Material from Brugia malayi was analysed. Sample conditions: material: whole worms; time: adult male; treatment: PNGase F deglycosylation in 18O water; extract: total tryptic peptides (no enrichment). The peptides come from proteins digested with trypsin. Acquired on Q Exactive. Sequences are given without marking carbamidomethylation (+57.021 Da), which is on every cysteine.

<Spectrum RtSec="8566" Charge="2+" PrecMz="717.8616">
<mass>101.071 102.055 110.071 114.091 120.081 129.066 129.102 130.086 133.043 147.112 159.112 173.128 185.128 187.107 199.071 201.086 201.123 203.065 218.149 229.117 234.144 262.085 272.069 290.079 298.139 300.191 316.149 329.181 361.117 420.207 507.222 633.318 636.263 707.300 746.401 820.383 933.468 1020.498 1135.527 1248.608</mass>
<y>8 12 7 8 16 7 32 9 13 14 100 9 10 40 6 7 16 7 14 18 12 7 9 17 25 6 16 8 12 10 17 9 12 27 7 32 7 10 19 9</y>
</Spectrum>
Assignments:
147.112	y(1) +K
218.149	y(2) +A
507.222	y(4) +CE
636.263	y(5) +E
707.300	y(6) +A
820.383	y(7) +L
933.468	y(8) +I
1020.498	y(9) +S
1135.527	y(10) +D
1248.608	y(11) +I
187.107	b(2) +SV
300.191	b(3) +I
129.102	y(1)-H2O
130.086	y(1)-NH3
201.123	y(2)-NH3
329.181	y(3)-H2O
159.112	a(2)
185.128	int. LA
201.086	int. AE
203.065	int. DS
229.117	int. ID
262.085	int. EC-CO
272.069	int. EC-H2O
290.079	int. EC
298.139	int. IDS-H2O
316.149	int. IDS
361.117	int. AEC
102.055	immonium E
133.043	immonium C(cam)
Peptide call: SVIDSILAECEAK (almost certain)
Modified residues: only the fixed ones | Precursor error: +1.0 ppm | Cleavages seen: 10 of 12 | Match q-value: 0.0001 | Protein match: BMA-PPM-1 (bma-ppm-1.a, A0A1U7F423) | Position in protein: 369-381 | Precursor neutral mass: 1433.709 Da | Order taken from the database: S1-V2, C10-E11